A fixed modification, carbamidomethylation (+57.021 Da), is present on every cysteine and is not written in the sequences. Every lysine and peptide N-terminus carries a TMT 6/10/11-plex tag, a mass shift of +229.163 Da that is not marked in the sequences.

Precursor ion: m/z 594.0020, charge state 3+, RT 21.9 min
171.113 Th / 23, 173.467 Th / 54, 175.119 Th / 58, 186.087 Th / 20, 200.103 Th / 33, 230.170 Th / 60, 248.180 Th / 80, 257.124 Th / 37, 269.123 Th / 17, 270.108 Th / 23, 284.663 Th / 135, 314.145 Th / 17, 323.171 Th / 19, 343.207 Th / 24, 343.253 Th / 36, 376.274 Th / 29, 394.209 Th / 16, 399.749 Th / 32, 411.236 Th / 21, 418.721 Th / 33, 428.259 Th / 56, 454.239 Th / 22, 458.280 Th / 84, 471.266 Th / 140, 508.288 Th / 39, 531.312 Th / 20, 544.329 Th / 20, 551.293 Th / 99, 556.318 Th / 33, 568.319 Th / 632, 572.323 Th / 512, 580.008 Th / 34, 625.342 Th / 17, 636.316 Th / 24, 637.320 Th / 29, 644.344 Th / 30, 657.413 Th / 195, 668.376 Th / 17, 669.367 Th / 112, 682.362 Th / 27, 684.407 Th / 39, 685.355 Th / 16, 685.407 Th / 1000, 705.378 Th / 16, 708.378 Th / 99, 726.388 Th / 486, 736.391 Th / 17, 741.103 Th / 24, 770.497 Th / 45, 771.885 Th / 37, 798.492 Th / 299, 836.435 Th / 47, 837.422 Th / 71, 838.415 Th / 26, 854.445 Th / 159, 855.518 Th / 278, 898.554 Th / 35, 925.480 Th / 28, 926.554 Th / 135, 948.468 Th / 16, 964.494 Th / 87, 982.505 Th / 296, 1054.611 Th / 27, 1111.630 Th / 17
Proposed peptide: IDNLIGAQGTPPQAR
How sure: very high, 99%
Elemental formula: C74[13C]4H131N22[15N]O24; Protein's organism: Chaetomium thermophilum; Residues whose order the peaks leave open: P12-A14
Identified fragments: 171.113 -> int(IG); 175.119 -> y1; 186.087 -> int(QG); 200.103 -> int(AQ); 230.170 -> cleaved tag; 257.124 -> int(GAQ); 284.663 -> y5^2; 314.145 -> int(GAQG); 323.171 -> int(PPQ); 343.253 -> b1; 394.209 -> int(PPQA); 418.721 -> y8-18^2; 454.239 -> y4-17; 458.280 -> b2; 471.266 -> y4; 544.329 -> a3; 551.293 -> y5-17; 568.319 -> y5; 572.323 -> b3; 657.413 -> a4; 668.376 -> b4-17; 669.367 -> y6; 685.407 -> b4; 708.378 -> y7-18; 726.388 -> y7; 770.497 -> a5; 798.492 -> b5; 836.435 -> y8-18; 837.422 -> y8-17; 854.445 -> y8; 855.518 -> b6; 898.554 -> a7; 925.480 -> y9; 926.554 -> b7; 964.494 -> y10-18; 982.505 -> y10; 1054.611 -> b8; 1111.630 -> b9

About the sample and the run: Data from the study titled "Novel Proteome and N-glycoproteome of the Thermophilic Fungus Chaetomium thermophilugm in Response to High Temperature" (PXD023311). Organism of origin: Thermochaetoides thermophila. Sample details: strain: CGMCC 3.17990; material: mycelium; medium: CCM medium; time: 3 days growth; temperature: 30, 50 and 55 °C mixed in one TMT set; fraction: 15. The sample was digested using trypsin. The measurements used Q Exactive Plus as the mass spectrometer and HCD for fragmentation.